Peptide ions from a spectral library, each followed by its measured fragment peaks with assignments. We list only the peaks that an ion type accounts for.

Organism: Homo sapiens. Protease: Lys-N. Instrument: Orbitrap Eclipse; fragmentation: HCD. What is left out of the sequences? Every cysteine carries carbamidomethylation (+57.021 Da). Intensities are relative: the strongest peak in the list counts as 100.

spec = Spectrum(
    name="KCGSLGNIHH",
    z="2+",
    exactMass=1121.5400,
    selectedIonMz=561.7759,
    mz=np.array([133.043, 156.076, 272.105, 275.124, 289.132, 293.135, 305.089, 406.218, 484.238, 552.772, 553.263, 577.281, 690.367, 700.308, 717.333, 777.395, 802.423, 812.401, 813.398, 830.416, 834.421, 939.480, 949.461, 950.456, 967.476, 976.439, 994.451]),
    intensity=np.array([6, 100, 6, 23, 9, 19, 4, 3, 4, 5, 9, 12, 7, 6, 12, 6, 11, 4, 6, 22, 33, 15, 5, 8, 42, 4, 42]),
    ion=["immonium C(cam)", "y1+", "b2-NH3+", "y2-H2O+", "b2+", "y2+", "int(CGS)", "y3+", "b9++", "precursor-H2O++", "precursor-NH3++", "y5+", "y6+", "b7-NH3+", "b7+", "y7+", "a8+", "b8-H2O+", "b8-NH3+", "b8+", "y8+", "a9+", "b9-H2O+", "b9-NH3+", "b9+", "y9-H2O+", "y9+"]
)
Match confidence: confident, 99%